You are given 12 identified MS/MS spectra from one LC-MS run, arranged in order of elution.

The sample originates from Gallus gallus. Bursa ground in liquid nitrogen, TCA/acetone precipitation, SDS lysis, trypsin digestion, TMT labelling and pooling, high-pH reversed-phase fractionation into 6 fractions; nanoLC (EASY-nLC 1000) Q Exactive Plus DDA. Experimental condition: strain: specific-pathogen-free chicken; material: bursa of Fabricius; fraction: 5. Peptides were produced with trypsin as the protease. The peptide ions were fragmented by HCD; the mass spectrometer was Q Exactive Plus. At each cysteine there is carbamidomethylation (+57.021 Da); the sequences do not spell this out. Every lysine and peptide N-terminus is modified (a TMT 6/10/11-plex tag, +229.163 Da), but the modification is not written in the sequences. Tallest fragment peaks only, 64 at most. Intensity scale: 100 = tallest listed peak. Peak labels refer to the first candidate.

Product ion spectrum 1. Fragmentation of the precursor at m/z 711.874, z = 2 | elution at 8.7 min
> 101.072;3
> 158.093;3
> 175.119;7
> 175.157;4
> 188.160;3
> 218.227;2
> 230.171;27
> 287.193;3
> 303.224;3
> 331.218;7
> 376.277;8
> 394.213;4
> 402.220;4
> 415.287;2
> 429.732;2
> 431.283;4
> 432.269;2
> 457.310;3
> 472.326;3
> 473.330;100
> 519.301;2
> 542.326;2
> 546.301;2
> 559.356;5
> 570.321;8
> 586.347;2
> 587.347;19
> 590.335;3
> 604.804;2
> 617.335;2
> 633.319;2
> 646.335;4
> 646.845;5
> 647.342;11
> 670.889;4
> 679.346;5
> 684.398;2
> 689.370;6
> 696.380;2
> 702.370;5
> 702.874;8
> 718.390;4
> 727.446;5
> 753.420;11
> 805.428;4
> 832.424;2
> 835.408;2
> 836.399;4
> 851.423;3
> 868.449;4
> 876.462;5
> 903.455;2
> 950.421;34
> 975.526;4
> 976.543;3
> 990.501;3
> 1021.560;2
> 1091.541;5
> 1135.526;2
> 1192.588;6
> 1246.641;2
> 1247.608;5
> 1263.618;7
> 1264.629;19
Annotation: 175.119 [y1 +R], 546.301 [y5], 617.335 [y6 +A], 832.424 [y8 +QS], 903.455 [y9 +A], 990.501 [y10 +S], 1091.541 [y11 +T], 331.218 [b1 +T], 432.269 [b2 +T], 519.301 [b3 +S], 590.335 [b4 +A], 718.390 [b5 +Q], 805.428 [b6 +S], 876.462 [b7 +A], 975.526 [b8 +V], 158.093 [y1-NH3], 303.224 [a1], 702.370 [precursor-H2O++], 702.874 [precursor-NH3++], 101.072 [Imm-Q], 230.171 [intact tag]
Candidate sequences:
1. TTSAQSAVQSGR at M+1, probability 0.90
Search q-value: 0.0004
Organism: Gallus gallus

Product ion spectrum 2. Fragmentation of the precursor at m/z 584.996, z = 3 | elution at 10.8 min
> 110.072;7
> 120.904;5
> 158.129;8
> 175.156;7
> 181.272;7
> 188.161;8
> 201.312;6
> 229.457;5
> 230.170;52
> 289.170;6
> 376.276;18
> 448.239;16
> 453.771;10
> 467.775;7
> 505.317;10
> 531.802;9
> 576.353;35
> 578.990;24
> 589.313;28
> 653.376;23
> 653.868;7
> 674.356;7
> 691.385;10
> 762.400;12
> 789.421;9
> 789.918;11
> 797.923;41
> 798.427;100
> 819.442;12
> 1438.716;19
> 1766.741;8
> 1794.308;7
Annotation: 376.276 [y1 +K], 505.317 [y2 +E], 576.353 [y3 +A], 691.385 [y4 +D], 819.442 [y5 +Q], 653.376 [y7++ +KE], 448.239 [b1 +W[Dioxidation]], 467.775 [b3++ +KE], 531.802 [b4++ +Q], 589.313 [b5++ +D], 674.356 [y4-NH3], 578.990 [precursor-H2O+++], 230.170 [intact tag]
Candidate sequences:
1. W[Dioxidation]KEQDAEK, probability 0.90
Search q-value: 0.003
Organism: Gallus gallus

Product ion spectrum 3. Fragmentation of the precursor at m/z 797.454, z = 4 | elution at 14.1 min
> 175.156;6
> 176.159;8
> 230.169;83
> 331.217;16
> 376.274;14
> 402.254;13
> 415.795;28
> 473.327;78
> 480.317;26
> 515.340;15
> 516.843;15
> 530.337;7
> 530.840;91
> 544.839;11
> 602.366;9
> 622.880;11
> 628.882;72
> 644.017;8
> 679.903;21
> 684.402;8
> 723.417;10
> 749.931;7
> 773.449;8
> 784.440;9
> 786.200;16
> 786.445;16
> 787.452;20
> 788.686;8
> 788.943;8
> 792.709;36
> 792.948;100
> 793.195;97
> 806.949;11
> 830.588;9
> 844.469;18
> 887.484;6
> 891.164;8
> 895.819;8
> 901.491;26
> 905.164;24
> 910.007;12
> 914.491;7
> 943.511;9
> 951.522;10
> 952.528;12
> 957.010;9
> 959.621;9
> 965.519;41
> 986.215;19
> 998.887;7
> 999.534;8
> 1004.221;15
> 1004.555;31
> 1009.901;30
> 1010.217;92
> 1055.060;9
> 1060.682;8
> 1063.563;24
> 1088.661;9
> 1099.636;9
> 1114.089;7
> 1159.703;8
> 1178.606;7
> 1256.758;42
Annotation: 376.274 [y1 +K], 473.327 [y2 +P], 830.588 [y3 +K], 415.795 [y3++], 959.621 [y4 +E], 480.317 [y4++], 1088.661 [y5 +E], 544.839 [y5++], 1159.703 [y6 +A], 1256.758 [y7 +P], 628.882 [y7++], 749.931 [y9++ +NQ], 806.949 [y10++ +N], 914.491 [y12++ +SQ], 1063.563 [y15++ +PSN], 891.164 [y18+++ +STK], 952.528 [y20+++ +AL], 331.217 [b1 +T], 402.254 [b2 +A], 515.340 [b3 +L], 602.366 [b4 +S], 1060.682 [b6 +TK], 530.840 [b6++], 622.880 [b8++ +PS], 679.903 [b9++ +N], 723.417 [b10++ +S], 787.452 [b11++ +Q], 844.469 [b12++ +N], 901.491 [b13++ +N], 965.519 [b14++ +Q], 1114.089 [b17++ +PAE], 1178.606 [b18++ +E], 905.164 [b19+++ +K], 684.402 [y8-NH3++], 957.010 [b14-NH3++], 792.948 [precursor-NH3++++], 784.440 [PAEEK internal], 230.169 [intact tag], 793.195 [precursor-NH3++++ iso1]
Candidate sequences:
1. TALSTKPSNSQNNQPAEEKPK at M+1, probability 0.99
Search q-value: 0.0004

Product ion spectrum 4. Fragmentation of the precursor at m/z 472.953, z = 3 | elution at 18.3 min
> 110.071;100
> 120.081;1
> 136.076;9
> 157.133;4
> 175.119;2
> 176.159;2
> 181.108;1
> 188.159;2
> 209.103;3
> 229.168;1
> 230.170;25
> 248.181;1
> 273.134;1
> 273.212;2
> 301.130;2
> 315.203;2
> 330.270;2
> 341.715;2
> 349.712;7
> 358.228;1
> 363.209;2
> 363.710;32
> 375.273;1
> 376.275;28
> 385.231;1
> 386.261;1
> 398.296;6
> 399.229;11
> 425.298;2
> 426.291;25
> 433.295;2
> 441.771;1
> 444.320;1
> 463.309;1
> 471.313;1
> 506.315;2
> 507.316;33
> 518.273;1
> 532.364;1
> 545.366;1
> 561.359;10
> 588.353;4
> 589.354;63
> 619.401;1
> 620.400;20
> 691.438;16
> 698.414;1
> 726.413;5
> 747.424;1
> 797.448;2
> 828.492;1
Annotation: 376.275 [y1 +K], 507.316 [y2 +M], 620.400 [y3 +I], 691.438 [y4 +A], 828.492 [y5 +H], 426.291 [b2 +PV], 589.354 [b3 +Y], 726.413 [b4 +H], 363.710 [b4++], 797.448 [b5 +A], 399.229 [b5++], 398.296 [a2], 561.359 [a3], 698.414 [a4], 181.108 [HA-CO internal], 209.103 [HA internal], 273.134 [YH-CO internal], 301.130 [YH internal], 110.071 [Imm-H], 136.076 [Imm-Y], 230.170 [intact tag]
Candidate sequences:
1. PVYHAIMK, probability 0.99
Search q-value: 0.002
Organism: Gallus gallus

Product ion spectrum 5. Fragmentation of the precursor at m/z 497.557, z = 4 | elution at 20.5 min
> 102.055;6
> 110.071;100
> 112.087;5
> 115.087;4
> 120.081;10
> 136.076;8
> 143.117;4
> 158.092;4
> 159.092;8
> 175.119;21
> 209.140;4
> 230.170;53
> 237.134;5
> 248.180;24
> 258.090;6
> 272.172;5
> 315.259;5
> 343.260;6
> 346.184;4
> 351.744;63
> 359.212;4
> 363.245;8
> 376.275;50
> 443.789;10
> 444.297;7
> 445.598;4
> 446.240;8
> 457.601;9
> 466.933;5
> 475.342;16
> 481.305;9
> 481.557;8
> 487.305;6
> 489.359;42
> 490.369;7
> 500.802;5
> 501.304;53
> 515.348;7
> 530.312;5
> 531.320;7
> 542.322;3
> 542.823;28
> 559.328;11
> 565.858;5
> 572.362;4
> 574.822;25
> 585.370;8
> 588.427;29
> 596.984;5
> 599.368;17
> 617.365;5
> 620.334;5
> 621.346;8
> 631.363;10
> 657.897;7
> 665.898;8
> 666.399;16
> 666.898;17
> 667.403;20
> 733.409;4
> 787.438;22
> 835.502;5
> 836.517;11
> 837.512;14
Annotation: 376.275 [y1 +K], 489.359 [y2 +L], 588.427 [y3 +V], 363.245 [y4++ +H], 443.789 [b4++], 501.304 [b5++ +D], 574.822 [b6++ +M[Oxidation]], 631.363 [b7++ +I], 466.933 [b8+++ +H], 481.305 [precursor-CH4SO++++], 110.071 [Imm-H], 230.170 [intact tag], 481.557 [precursor-CH4SO++++ iso1]
Candidate sequences:
1. KALDDM[Oxidation]IHVLK at M+1, probability 0.99
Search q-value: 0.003
Organism: Gallus gallus

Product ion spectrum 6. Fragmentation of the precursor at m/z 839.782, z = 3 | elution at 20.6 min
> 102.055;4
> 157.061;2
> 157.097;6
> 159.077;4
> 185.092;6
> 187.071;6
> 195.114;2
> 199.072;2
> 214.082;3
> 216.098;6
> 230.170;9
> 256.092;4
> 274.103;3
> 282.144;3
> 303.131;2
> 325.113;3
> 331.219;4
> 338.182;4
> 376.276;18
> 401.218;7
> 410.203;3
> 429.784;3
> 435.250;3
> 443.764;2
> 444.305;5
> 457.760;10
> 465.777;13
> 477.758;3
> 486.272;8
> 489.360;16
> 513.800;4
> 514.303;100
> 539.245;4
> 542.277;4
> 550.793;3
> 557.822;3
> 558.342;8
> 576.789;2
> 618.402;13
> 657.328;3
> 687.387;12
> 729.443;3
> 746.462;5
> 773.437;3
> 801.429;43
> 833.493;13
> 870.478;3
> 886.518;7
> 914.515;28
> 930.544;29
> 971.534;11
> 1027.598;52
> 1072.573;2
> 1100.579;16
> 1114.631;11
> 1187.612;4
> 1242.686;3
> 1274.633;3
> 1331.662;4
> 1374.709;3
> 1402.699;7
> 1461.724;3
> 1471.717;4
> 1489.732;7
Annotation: 376.276 [y1 +K], 489.360 [y2 +L], 618.402 [y3 +E], 746.462 [y4 +Q], 833.493 [y5 +S], 930.544 [y6 +P], 465.777 [y6++], 1027.598 [y7 +P], 514.303 [y7++], 1114.631 [y8 +S], 557.822 [y8++], 1242.686 [y10 +GA], 331.219 [b1 +T], 444.305 [b2 +L], 558.342 [b3 +N], 687.387 [b4 +E], 801.429 [b5 +N], 914.515 [b6 +I], 971.534 [b7 +G], 1100.579 [b8 +E], 1187.612 [b9 +S], 1274.633 [b10 +S], 1331.662 [b11 +G], 1402.699 [b12 +A], 1489.732 [b13 +S], 1471.717 [b13-H2O], 773.437 [a5], 886.518 [a6], 1374.709 [a12], 157.097 [SP-CO internal], 159.077 [AS internal], 185.092 [SP internal], 187.071 [GE internal], 195.114 [PP internal], 216.098 [SQ internal], 256.092 [GES-H2O internal], 274.103 [GES internal], 282.144 [SPP internal], 303.131 [SSGA internal], 410.203 [PPSQ internal], 539.245 [PPSQE internal], 102.055 [Imm-E], 230.170 [intact tag]
Candidate sequences:
1. TLNENIGESSGASPPSQELK at M+1, probability 0.99
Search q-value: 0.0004
Organism: Gallus gallus

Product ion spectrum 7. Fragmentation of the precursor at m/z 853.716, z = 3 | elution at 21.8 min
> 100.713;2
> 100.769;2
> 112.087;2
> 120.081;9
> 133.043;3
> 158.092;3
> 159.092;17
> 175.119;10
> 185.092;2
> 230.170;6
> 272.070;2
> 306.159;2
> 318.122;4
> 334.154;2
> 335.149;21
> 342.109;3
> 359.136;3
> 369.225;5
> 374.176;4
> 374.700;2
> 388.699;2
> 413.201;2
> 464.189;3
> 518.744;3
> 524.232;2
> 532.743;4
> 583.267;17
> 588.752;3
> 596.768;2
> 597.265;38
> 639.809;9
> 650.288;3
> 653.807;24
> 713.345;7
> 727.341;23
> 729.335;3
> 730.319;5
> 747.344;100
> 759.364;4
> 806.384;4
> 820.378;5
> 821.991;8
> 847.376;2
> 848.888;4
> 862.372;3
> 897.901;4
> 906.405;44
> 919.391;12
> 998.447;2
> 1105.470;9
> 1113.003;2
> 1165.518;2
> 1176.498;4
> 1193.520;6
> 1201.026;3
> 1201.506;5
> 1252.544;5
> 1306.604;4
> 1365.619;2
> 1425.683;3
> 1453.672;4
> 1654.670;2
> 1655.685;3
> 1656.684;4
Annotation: 175.119 [y1 +R], 335.149 [y2 +C], 464.189 [y3 +E], 650.288 [y5 +SV], 747.344 [y6 +P], 374.176 [y6++], 862.372 [y7 +D], 919.391 [y8 +G], 1105.470 [y9 +W], 1252.544 [y10 +F], 1365.619 [y11 +L], 388.699 [b4++], 532.743 [b6++ +CQ], 1193.520 [b7 +E], 597.265 [b7++], 1306.604 [b8 +L], 653.807 [b8++], 1453.672 [b9 +F], 727.341 [b9++], 820.378 [b10++ +W], 848.888 [b11++ +G], 906.405 [b12++ +D], 998.447 [b14++ +PS], 158.092 [y1-NH3], 318.122 [y2-NH3], 729.335 [y6-H2O], 730.319 [y6-NH3], 759.364 [b4-NH3], 524.232 [b6-NH3++], 1176.498 [b7-NH3], 588.752 [b7-NH3++], 1425.683 [a9], 847.376 [precursor-H2O+++], 185.092 [PS internal], 306.159 [FW-CO internal], 334.154 [FW internal], 359.136 [WGD internal], 413.201 [PSVE internal], 112.087 [Imm-R-NH3], 120.081 [Imm-F], 133.043 [Imm-C(cam)], 159.092 [Imm-W], 230.170 [intact tag]
Candidate sequences:
1. TCRECQELFWGDPSVECR at M+1, probability 0.90
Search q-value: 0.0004
Organism: Gallus gallus

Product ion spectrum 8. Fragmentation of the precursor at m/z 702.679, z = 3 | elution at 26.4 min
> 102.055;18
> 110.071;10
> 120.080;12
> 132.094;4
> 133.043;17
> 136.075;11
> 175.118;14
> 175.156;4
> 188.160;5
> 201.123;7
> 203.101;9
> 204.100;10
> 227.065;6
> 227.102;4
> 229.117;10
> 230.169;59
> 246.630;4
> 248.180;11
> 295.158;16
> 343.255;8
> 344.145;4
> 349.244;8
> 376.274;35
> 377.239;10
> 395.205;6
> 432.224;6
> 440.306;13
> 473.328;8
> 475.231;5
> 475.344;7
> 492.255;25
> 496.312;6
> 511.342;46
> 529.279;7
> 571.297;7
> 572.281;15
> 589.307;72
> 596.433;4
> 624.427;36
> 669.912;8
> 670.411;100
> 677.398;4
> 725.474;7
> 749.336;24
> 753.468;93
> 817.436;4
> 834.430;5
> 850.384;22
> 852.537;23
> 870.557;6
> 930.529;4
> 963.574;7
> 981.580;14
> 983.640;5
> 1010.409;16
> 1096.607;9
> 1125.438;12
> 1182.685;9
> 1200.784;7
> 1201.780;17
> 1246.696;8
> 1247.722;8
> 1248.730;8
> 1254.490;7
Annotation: 175.118 [y1 +R], 395.205 [y3 +GY], 492.255 [y4 +P], 246.630 [y4++], 589.307 [y5 +P], 295.158 [y5++], 749.336 [y6 +C], 850.384 [y7 +T], 1010.409 [y8 +C], 1125.438 [y9 +D], 1254.490 [y10 +E], 440.306 [b2 +PL], 511.342 [b3 +A], 624.427 [b4 +L], 753.468 [b5 +E], 852.537 [b6 +V], 981.580 [b7 +E], 1096.607 [b8 +D], 475.231 [y4-NH3], 572.281 [y5-NH3], 963.574 [b7-H2O], 596.433 [a4], 725.474 [a5], 201.123 [EV-CO internal], 229.117 [EV internal], 344.145 [VED internal], 102.055 [Imm-E], 133.043 [Imm-C(cam)], 136.075 [Imm-Y], 230.169 [intact tag]
Candidate sequences:
1. PLALEVEDCTCPPGYR, probability 0.99
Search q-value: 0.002

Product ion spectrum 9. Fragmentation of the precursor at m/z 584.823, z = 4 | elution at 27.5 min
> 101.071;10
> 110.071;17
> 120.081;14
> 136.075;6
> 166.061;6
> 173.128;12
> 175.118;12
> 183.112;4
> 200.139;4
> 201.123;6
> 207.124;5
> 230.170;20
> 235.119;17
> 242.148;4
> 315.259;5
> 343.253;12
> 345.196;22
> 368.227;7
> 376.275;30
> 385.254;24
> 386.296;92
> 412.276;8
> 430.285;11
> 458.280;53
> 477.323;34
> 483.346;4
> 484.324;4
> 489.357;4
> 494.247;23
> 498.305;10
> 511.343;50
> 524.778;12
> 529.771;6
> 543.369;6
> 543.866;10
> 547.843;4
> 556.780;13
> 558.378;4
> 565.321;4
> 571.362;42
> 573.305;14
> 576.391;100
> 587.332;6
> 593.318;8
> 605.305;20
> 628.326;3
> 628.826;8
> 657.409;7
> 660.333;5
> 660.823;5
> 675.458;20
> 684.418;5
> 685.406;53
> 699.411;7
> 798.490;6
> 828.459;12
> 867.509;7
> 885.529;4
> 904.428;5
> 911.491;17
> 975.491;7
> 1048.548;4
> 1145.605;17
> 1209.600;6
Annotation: 175.118 [y1 +R], 385.254 [y3 +PL], 484.324 [y4 +V], 699.411 [y6 +QS], 828.459 [y7 +E], 975.491 [y8 +M[Oxidation]], 556.780 [y9++ +H], 1209.600 [y10 +P], 605.305 [y10++], 345.196 [b1 +D], 458.280 [b2 +L], 571.362 [b3 +L], 685.406 [b4 +N], 798.490 [b5 +L], 885.529 [b6 +S], 368.227 [y3-NH3], 911.491 [y8-CH4SO], 1048.548 [y9-CH4SO], 524.778 [y9-CH4SO++], 1145.605 [y10-CH4SO], 573.305 [y10-CH4SO++], 660.333 [y11-H2O++], 660.823 [y11-NH3++], 867.509 [b6-H2O], 430.285 [a2], 543.369 [a3], 657.409 [a4], 101.071 [Imm-Q], 110.071 [Imm-H], 230.170 [intact tag]
Candidate sequences:
1. DLLNLSLQPHM[Oxidation]EQSVPLR at M+1, probability 0.99
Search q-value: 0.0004

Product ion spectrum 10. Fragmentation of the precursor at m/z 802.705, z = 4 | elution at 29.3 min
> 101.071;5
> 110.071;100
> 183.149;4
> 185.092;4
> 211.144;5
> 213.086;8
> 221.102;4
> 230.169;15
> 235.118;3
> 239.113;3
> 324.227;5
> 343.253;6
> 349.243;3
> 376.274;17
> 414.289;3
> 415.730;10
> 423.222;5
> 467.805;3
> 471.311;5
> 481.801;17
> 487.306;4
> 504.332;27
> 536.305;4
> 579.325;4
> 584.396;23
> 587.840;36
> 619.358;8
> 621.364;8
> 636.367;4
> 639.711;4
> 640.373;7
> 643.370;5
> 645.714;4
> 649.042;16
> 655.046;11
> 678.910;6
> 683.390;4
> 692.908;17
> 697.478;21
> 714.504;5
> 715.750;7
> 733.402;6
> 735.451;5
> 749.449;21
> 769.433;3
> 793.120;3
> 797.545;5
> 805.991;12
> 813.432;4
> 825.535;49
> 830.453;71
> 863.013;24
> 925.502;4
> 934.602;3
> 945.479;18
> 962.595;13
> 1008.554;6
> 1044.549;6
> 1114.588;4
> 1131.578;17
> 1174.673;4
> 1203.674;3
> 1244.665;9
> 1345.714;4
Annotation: 376.274 [y1 +K], 504.332 [y2 +Q], 619.358 [y3 +D], 733.402 [y4 +N], 830.453 [y5 +P], 415.730 [y5++], 945.479 [y6 +D], 1044.549 [y7 +V], 1131.578 [y8 +S], 1244.665 [y9 +I], 1345.714 [y10 +T], 343.253 [b1 +L], 414.289 [b2 +A], 471.311 [b3 +G], 584.396 [b4 +L], 697.478 [b5 +L], 825.535 [b6 +Q], 962.595 [b7 +H], 481.801 [b7++], 1174.673 [b9 +PD], 587.840 [b9++], 636.367 [b10++ +P], 692.908 [b11++ +I], 749.449 [b12++ +I], 805.991 [b13++ +I], 863.013 [b14++ +N], 621.364 [b15+++ +H], 655.046 [b16+++ +T], 793.120 [b20+++], 487.306 [y2-NH3], 813.432 [y5-NH3], 1008.554 [y16-NH3++], 1114.588 [y18-NH3++], 579.325 [b9-NH3++], 797.545 [a6], 934.602 [a7], 183.149 [PI-CO internal], 185.092 [PD-CO internal], 211.144 [PI internal], 213.086 [PD internal], 221.102 [HT-H2O internal], 235.118 [HP internal], 239.113 [HT internal], 324.227 [PII internal], 423.222 [PDPI internal], 536.305 [PDPII internal], 101.071 [Imm-Q], 110.071 [Imm-H], 230.169 [intact tag]
Candidate sequences:
1. LAGLLQHPDPIIINHTISVDPNDQK at M+1, probability 0.99
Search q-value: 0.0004
Organism: Gallus gallus

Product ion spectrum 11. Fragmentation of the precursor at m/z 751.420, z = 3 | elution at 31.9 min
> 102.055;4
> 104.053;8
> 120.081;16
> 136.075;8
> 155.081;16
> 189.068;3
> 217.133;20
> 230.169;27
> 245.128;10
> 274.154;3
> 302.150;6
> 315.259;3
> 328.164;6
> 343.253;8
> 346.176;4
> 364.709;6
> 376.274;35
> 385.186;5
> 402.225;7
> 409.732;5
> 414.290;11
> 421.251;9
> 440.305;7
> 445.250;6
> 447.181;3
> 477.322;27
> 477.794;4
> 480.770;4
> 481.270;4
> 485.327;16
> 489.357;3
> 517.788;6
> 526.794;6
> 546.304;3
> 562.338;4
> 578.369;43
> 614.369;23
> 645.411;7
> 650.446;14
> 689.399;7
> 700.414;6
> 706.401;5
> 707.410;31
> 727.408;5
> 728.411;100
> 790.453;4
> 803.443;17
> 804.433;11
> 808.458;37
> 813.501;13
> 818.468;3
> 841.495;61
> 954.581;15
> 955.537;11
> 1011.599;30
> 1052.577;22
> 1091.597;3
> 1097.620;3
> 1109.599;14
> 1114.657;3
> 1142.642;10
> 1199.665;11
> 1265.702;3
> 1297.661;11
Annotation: 376.274 [y1 +K], 477.322 [y2 +T], 578.369 [y3 +T], 707.410 [y4 +E], 808.458 [y5 +T], 1052.577 [y7 +PF], 526.794 [y7++], 1109.599 [y8 +G], 1297.661 [y10 +GM], 343.253 [b1 +I], 414.290 [b2 +A], 485.327 [b3 +A], 614.369 [b4 +E], 728.411 [b5 +N], 841.495 [b6 +I], 954.581 [b7 +I], 1011.599 [b8 +G], 1142.642 [b9 +M], 1199.665 [b10 +G], 689.399 [y4-H2O], 790.453 [y5-H2O], 517.788 [y7-H2O++], 1091.597 [y8-H2O], 546.304 [y8-H2O++], 315.259 [a1], 700.414 [a5], 813.501 [a6], 155.081 [GP internal], 189.068 [GM internal], 217.133 [PF-CO internal], 245.128 [PF internal], 302.150 [IGM internal], 328.164 [PFT-H2O internal], 346.176 [PFT internal], 102.055 [Imm-E], 104.053 [Imm-M], 120.081 [Imm-F], 230.169 [intact tag]
Candidate sequences:
1. IAAENIIGMGPFTETTK at M+1, probability 0.99
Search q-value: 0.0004

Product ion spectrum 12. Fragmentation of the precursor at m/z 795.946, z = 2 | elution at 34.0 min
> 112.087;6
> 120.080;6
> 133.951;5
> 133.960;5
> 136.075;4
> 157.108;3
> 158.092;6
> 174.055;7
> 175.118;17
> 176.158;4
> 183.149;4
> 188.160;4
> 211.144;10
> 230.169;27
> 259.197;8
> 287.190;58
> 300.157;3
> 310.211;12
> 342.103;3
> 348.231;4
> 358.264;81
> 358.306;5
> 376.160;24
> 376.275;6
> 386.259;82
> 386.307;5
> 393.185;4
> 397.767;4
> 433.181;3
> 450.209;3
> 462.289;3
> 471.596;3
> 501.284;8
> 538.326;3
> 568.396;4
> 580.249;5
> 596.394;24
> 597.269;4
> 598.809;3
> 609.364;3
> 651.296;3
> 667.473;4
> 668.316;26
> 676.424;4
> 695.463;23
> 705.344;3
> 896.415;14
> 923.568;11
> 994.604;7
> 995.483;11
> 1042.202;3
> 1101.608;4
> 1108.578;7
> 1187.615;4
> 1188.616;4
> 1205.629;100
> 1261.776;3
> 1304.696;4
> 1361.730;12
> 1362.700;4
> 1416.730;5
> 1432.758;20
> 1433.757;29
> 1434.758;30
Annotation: 175.118 [y1 +R], 393.185 [y2 +W[Dioxidation]], 450.209 [y3 +G], 597.269 [y4 +F], 668.316 [y5 +A], 896.415 [y7 +VE], 995.483 [y8 +V], 1108.578 [y9 +L], 1205.629 [y10 +P], 1304.696 [y11 +V], 287.190 [b1 +G], 386.259 [b2 +V], 596.394 [b4 +PL], 695.463 [b5 +V], 923.568 [b7 +VE], 994.604 [b8 +A], 157.108 [y1-H2O], 158.092 [y1-NH3], 376.160 [y2-NH3], 433.181 [y3-NH3], 580.249 [y4-NH3], 651.296 [y5-NH3], 1187.615 [y10-H2O], 1188.616 [y10-NH3], 259.197 [a1], 358.264 [a2], 568.396 [a4], 183.149 [PL-CO internal], 211.144 [PL internal], 300.157 [VEA internal], 310.211 [VPL internal], 112.087 [Imm-R-NH3], 120.080 [Imm-F], 230.169 [intact tag]
Candidate sequences:
1. GVPLVVEAFGW[Dioxidation]R, probability 0.90
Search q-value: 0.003
Organism: Gallus gallus